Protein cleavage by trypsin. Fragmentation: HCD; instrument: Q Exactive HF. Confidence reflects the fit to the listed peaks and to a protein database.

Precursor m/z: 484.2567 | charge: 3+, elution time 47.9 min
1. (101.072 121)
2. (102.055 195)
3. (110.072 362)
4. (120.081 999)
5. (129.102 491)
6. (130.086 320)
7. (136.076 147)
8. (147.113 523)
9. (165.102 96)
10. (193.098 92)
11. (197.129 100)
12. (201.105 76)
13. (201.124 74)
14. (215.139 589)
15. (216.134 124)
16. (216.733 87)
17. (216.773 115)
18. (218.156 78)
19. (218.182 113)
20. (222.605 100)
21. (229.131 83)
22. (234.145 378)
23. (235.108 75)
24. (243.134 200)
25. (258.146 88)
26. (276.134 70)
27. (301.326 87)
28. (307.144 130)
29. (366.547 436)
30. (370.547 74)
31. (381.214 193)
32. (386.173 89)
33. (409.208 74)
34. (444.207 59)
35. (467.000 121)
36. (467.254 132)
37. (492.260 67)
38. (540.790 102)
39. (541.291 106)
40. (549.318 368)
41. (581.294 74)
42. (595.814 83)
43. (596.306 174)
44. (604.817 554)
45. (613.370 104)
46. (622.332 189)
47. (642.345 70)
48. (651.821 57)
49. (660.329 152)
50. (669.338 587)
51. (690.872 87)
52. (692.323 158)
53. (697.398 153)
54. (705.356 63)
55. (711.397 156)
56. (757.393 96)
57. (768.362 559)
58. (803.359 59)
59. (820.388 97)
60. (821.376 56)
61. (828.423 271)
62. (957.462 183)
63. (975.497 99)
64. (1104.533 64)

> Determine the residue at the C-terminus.
K = lysine.

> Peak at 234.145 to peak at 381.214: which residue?
A residue mass of 147.068, that of phenylalanine (F), matches the observed gap of 147.069.

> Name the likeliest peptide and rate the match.
LEQTRLEAEFSK [very strong, 99%]

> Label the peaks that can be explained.
147.113: y1, 234.145: y2, 381.214: y3, 581.294: y5, 540.790: y9++, 604.817: y10++, 669.338: y11++, 243.134: b2, 129.102: y1-H2O, 130.086: y1-NH3, 216.134: y2-H2O, 692.323: y6-H2O, 595.814: y10-H2O++, 596.306: y10-NH3++, 660.329: y11-H2O++, 215.139: a2, 235.108: internal-FS, 101.072: Q immonium, 102.055: E immonium, 120.081: F immonium, 541.291: y9++ iso1

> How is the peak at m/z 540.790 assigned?
The ion at m/z 540.790 is y9++, corresponding to the last 9 residues (TRLEAEFSK), charge 2+.

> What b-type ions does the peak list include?
b2.

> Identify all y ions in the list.
y1, y2, y3, y5, y9, y10 and y11.

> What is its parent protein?
Girdin (Ccdc88a, Q5SNZ0), residues 1280 to 1291 (not unique: other genes encoding it, 1).